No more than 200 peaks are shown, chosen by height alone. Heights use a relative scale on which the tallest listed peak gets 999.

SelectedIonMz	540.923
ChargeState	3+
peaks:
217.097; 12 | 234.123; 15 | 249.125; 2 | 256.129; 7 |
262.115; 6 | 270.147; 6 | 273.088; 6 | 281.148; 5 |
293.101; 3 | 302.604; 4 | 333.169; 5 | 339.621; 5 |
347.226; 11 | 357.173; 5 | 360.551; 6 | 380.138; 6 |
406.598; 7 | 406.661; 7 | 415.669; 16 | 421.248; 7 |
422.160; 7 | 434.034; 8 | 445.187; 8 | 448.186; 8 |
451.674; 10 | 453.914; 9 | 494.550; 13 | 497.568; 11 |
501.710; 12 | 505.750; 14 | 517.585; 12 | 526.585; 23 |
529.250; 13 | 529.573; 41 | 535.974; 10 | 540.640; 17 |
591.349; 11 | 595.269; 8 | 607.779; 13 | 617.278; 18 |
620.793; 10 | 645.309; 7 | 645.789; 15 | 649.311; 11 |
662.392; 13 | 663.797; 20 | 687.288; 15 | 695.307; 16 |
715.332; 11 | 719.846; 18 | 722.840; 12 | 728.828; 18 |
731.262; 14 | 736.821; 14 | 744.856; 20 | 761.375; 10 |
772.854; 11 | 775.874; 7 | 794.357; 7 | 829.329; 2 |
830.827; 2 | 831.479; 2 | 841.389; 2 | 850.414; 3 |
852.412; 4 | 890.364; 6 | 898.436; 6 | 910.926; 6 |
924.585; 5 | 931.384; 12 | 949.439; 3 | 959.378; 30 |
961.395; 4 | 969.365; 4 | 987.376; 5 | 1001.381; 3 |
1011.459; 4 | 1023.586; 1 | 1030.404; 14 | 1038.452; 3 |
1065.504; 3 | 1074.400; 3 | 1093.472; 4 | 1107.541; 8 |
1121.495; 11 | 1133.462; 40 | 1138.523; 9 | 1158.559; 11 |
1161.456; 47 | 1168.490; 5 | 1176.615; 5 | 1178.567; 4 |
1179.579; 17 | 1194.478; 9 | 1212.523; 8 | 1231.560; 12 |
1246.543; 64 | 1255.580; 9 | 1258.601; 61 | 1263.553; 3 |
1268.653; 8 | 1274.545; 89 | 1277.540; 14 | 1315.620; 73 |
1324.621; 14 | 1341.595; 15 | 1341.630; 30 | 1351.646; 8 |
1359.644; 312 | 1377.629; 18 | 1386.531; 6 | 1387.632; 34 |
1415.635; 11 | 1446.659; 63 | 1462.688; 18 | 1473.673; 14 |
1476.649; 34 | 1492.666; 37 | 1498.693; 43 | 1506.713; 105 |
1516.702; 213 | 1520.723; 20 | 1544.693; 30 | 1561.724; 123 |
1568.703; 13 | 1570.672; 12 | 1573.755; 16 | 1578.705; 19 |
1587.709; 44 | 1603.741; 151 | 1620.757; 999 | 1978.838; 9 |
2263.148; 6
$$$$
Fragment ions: y3 +LSK 347.226, y5 +ML 591.349, y6 +A 662.392, y11 1258.601, y12 +T 1359.644, y13 +F 1506.713, b2 +NF 262.115, b8 959.378, b9 +A 1030.404, b10 +M 1161.456, b11 +L 1274.545, b12 +L 1387.632, y11-H2O^2+ 620.793, y12-H2O 1341.630, y13-H2O^2+ 744.856, a2 234.123, a8 931.384, a10 1133.462, a11 1246.543, parent 1620.757
Match: NFTTEQVTAMLLSK, carrying a calcium ion in place of two protons (+37.947 Da) at an undetermined site, highly likely
Taxon: Homo sapiens | Precursor neutral mass: 1619.747 Da

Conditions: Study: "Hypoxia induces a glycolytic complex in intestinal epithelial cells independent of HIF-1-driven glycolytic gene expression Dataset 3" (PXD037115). Source species: Homo sapiens. Sample details: strain: Caco-2; material: cells. The enzyme used for digestion was trypsin. Mass spectrometer used: Q Exactive. Fragment peaks have been charge-reduced to 1+ wherever their charge could be determined.